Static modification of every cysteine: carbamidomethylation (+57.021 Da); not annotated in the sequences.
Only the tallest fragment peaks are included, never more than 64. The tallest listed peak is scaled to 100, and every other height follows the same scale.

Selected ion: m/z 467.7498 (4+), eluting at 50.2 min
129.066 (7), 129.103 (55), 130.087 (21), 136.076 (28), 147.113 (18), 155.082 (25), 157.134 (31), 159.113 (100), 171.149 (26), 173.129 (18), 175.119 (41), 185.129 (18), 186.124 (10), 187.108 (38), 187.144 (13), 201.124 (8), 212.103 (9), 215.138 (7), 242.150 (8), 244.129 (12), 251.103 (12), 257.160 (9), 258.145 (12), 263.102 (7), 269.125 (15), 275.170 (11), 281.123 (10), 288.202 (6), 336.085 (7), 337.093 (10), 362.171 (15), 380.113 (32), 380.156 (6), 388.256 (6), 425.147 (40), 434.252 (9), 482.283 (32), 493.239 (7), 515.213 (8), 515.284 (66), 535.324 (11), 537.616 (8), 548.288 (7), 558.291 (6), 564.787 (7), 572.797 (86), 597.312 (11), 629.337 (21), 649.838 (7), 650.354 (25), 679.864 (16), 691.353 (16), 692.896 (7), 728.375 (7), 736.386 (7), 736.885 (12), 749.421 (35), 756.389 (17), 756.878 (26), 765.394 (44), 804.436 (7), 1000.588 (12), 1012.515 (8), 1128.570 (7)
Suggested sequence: IAGPGNTIDYIRDGHLR
Reliability: 99%
PTMs: none
Monoisotopic mass: 1866.9700 Da
Backbone bonds with an ion: 12 of 16
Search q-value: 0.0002
Measured neutral mass: 1866.970 Da
Stretches of unproven order: I1-A2, Y10-R12, G14-H15
Fragment matches:
129.066: internal-AG
136.076: immonium Y
155.082: internal-GP
157.134: a2
175.119: y1
185.129: b2
187.144: internal-TI-28
212.103: internal-GPG
215.138: internal-TI
242.150: b3
269.125: internal-PGN
288.202: y2
482.283: y4
493.239: b6-17
515.284: y8^2
572.797: y9^2
597.312: y5
629.337: y10^2
679.864: y11^2
728.375: y12-17^2
736.386: y6-17
736.885: y12^2
756.389: y13-18^2
756.878: y13-17^2
765.394: y13^2

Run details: The peptides result from digestion with trypsin. The instrument in this experiment was Q Exactive; ions were fragmented by HCD.